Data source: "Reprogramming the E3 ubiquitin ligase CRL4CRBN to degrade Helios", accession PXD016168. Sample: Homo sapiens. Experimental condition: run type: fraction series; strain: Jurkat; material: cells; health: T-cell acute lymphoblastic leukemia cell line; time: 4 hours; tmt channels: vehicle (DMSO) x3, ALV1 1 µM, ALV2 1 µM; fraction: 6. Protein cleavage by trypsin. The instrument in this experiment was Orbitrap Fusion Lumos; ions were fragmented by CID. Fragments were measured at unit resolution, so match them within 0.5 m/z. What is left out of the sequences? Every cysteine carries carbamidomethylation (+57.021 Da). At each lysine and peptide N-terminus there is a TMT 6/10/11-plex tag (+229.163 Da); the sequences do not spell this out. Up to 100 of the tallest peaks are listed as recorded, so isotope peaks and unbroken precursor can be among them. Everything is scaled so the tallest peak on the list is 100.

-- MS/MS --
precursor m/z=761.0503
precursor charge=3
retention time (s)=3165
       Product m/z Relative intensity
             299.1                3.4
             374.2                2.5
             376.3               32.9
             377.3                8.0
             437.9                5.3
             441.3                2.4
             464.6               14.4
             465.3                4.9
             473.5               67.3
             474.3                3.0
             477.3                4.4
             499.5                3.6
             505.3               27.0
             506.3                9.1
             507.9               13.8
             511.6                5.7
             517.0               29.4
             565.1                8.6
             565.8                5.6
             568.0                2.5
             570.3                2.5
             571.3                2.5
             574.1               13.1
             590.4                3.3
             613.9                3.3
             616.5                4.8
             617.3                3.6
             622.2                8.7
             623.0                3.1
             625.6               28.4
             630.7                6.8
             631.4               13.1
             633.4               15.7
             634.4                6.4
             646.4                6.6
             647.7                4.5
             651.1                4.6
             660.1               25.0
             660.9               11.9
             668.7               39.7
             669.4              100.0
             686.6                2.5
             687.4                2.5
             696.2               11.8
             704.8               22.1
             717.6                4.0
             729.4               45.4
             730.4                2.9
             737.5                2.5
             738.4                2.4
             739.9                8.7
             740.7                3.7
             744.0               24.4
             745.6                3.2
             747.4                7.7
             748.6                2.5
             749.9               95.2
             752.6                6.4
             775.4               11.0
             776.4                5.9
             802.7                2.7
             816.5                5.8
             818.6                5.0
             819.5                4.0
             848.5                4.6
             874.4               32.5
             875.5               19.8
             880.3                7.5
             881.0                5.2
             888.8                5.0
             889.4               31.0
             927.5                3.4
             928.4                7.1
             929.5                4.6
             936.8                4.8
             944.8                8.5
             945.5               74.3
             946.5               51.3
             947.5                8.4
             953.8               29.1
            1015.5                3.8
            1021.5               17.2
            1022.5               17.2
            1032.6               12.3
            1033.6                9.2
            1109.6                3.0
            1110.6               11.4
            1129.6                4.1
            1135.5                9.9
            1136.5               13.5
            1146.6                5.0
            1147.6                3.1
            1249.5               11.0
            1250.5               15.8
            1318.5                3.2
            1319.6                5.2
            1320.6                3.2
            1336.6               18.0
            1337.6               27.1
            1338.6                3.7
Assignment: ADTEEVFNNSPTNQEK 0.99
Modifications: only the fixed ones | Share of listed intensity explained: 53% | Bond coverage: 12 of 15 | Species: Homo sapiens
Ions assigned:
374.2	y4++
376.3	y1
377.3	y1 isotope
473.5	y6++
505.3	y2
506.3	y2 isotope
517.0	y7++
574.1	y8++
625.6	b9++
633.4	y3
634.4	y3 isotope
646.4	b4
668.7	b10++
704.8	y10++
729.4	y4-H2O
747.4	y4
748.6	y4 isotope
775.4	b5
776.4	b5 isotope
818.6	y12++
848.5	y5
874.4	b6
875.5	b6 isotope
927.5	y6-H2O
928.4	y6-NH3
929.5	y6-NH3 isotope
945.5	y6
946.5	y6 isotope
953.8	b15++
1015.5	y7-NH3
1021.5	b7
1032.6	y7
1033.6	y7 isotope
1135.5	b8
1146.6	y8
1147.6	y8 isotope
1249.5	b9
1319.6	b10-NH3
1320.6	b10-NH3 isotope
1336.6	b10